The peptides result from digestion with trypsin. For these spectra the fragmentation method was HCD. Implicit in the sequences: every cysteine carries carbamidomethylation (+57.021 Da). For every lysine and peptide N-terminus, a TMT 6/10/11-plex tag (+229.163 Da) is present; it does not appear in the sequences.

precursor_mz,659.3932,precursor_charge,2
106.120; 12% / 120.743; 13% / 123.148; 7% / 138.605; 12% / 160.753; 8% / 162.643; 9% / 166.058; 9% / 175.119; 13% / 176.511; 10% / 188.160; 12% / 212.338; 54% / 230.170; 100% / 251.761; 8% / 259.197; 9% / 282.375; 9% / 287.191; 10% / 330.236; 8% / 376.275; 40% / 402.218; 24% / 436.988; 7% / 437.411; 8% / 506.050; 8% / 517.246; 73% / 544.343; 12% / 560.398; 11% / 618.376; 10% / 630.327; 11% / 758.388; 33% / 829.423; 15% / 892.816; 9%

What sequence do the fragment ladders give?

The precursor appears at m/z 659.3932 with charge 2+; its neutral mass is 1316.772 Da.

Reading from the N-terminal end, the b series starts at a proton (1.007):
b1 287.191: +286.184 = G with the terminal +229.16
b2 402.218: +115.027 = D
b3 517.246: +115.028 = D
b4 630.327: +113.081 = L/I
b5 758.388: +128.061 = Q
b6 829.423: +71.035 = A
The whole peptide (MH+ - H2O) lies 470.35 above the last b ion, matching a gap that fits K(+229.16) + L/I (order open)

The steps fix GDDLQA[gap 470.35], where a mass stands for residues that they leave open. Read L as L or I.

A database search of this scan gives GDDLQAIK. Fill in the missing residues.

470.35 = IK[TMT6plex] (calculated 470.342)
Total: 1316.771 Da calculated, 1316.772 Da from the precursor.

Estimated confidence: 0.99
Identified fragments:
- 230.170: intact tag
- 517.246: b3
- 376.275: y1
- 758.388: b5
- 402.218: b2
- 829.423: b6
- 560.398: y3
- 630.327: b4
- 287.191: b1
- 259.197: a1